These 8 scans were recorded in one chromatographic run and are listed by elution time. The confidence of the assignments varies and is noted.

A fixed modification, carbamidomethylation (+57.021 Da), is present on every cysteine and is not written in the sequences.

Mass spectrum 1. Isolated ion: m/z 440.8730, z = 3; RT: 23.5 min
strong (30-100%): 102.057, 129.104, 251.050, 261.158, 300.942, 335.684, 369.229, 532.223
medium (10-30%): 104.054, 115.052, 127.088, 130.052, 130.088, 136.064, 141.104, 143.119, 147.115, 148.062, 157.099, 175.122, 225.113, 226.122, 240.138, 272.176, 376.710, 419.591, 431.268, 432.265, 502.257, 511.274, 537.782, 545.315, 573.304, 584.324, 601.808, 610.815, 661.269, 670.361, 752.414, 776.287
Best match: MREDEDNGLNK
Posterior probability: 0.99
Fragment matches:
102.057: immonium E
104.054: immonium M
129.104: y1-H2O
130.088: y1-NH3
136.064: b2-NH3²⁺
147.115: y1
261.158: y2
431.268: y4
532.223: b4
545.315: y5
661.269: b5
776.287: b6

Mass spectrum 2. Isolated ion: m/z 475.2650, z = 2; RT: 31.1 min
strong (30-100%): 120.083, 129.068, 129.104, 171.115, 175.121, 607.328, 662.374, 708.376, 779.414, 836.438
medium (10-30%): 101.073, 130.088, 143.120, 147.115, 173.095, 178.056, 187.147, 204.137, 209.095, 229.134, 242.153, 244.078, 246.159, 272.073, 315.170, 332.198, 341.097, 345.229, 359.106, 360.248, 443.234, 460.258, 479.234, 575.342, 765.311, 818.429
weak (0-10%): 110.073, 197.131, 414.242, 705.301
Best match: LGATFQQGK
Posterior probability: 0.99
Fragment matches:
101.073: immonium Q
120.083: immonium F
129.068: int GA
129.104: y1-H2O
130.088: y1-NH3
143.120: a2
147.115: y1
171.115: b2
173.095: int AT
204.137: y2
242.153: b3
315.170: y3-NH3
332.198: y3
443.234: y4-NH3
460.258: y4
607.328: y5
708.376: y6
779.414: y7
818.429: y8-H2O
836.438: y8

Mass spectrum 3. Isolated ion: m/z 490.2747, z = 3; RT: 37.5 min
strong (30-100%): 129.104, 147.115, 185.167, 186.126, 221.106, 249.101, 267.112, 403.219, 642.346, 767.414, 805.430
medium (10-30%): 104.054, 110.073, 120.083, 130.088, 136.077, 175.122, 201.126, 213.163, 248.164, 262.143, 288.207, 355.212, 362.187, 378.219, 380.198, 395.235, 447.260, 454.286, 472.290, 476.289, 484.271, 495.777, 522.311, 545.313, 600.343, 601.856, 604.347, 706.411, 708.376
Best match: EHLVGKPGEFSIR
Posterior probability: 0.99
Fragment matches:
110.073: immonium H
120.083: immonium F
175.122: y1
185.167: int LV-CO
186.126: int GK
201.126: int SI
213.163: int LV
249.101: b2-H2O
267.112: b2
288.207: y2
362.187: b3-H2O
380.198: b3
403.219: y7²⁺
447.260: y12³⁺
484.271: p-H2O³⁺
495.777: y9²⁺
522.311: y4
545.313: y10²⁺
601.856: y11²⁺
708.376: y6
805.430: y7

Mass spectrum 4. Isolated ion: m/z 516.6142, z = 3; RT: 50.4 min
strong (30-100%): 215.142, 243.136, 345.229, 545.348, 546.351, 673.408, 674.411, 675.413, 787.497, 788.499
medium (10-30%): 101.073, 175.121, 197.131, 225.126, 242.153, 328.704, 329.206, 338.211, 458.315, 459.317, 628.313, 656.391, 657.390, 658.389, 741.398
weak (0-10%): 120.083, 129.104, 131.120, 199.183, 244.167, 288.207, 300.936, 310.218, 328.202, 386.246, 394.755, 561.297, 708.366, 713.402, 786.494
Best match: LRDDAGIVFDADKI
Posterior probability: 0.90
Fragment matches:
120.083: immonium F
561.297: y5
628.313: b6
708.366: y6
741.398: b7

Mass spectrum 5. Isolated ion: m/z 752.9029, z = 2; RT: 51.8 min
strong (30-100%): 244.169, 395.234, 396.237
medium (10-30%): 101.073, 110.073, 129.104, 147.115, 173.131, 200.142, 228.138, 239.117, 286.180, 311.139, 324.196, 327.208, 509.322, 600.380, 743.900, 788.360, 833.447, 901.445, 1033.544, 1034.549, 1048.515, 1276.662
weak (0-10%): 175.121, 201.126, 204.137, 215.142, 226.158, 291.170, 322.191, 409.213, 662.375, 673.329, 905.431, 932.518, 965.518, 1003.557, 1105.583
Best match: SPTVIM(ox)MVGLQGAGK
Posterior probability: 0.30
Lower-ranked matches: SPTVIMM(ox)VGLQGAGK, probability 0.15; something unlisted, probability 0.55
Fragment matches (first sequence):
147.115: y1
204.137: y2
743.900: p-H2O²⁺

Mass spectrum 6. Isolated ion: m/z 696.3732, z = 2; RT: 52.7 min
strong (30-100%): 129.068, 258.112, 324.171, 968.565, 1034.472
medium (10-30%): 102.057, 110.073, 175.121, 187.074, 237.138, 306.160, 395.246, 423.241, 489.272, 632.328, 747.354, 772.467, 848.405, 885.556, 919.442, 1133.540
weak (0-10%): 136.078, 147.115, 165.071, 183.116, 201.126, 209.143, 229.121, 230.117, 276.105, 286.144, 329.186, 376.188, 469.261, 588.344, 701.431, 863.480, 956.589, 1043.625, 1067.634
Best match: GSGM(ox)SALALVLNDK
Posterior probability: 0.90
Fragment matches:
147.115: y1
376.188: y3
489.272: y4
588.344: y5
701.431: y6
772.467: y7
885.556: y8
956.589: y9
1043.625: y10
Apparently also in the isolation window: AGEVDATDYFFR (2+), giving b2 129.068, y1 175.121, b3 258.112, y3 469.261, y4 632.328, y5 747.354, y6 848.405, y7 919.442, y8 1034.472, y9 1133.540

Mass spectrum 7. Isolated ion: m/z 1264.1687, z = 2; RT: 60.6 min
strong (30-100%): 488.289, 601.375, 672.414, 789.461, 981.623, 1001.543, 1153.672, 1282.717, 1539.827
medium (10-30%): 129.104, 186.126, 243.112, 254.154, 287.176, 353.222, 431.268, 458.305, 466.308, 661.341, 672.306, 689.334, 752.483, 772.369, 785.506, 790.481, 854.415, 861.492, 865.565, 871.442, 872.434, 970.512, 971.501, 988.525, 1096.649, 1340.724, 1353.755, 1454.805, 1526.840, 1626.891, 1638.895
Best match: NAGFEGITVVPEQAIPDPSFPTIK
Posterior probability: 0.90
Fragment matches:
129.104: y1-H2O
243.112: b3
458.305: y4
661.341: a7
672.306: b7-NH3
689.334: b7
772.369: b8-H2O
789.461: y7
871.442: b9-H2O
872.434: b9-NH3
970.512: b10-H2O
971.501: b10-NH3
988.525: b10
1001.543: y9
1539.827: y14
1638.895: y15

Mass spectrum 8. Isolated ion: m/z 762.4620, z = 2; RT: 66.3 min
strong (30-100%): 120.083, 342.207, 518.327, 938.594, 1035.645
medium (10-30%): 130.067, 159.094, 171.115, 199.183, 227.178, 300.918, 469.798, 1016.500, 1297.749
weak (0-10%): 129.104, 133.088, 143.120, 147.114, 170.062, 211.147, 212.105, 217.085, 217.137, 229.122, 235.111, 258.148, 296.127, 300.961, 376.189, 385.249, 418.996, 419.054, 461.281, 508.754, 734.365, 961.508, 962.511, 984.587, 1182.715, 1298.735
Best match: ILDFPPLLNLNVR
Posterior probability: 0.90
Fragment matches:
120.083: immonium F
199.183: a2
211.147: int PL
227.178: b2
229.122: int LD
342.207: b3
376.189: int LDF
461.281: y8-NH3²⁺
469.798: y8²⁺
518.327: y9²⁺
938.594: y8
1035.645: y9
1182.715: y10
1297.749: y11

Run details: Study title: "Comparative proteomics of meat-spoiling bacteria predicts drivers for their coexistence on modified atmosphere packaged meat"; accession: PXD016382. Conditions of this sample: material: bacterial cells; medium: meat simulation medium; time: exponential growth phase. Protease used: trypsin. Note that the data were acquired on Q Exactive HF-X with HCD fragmentation.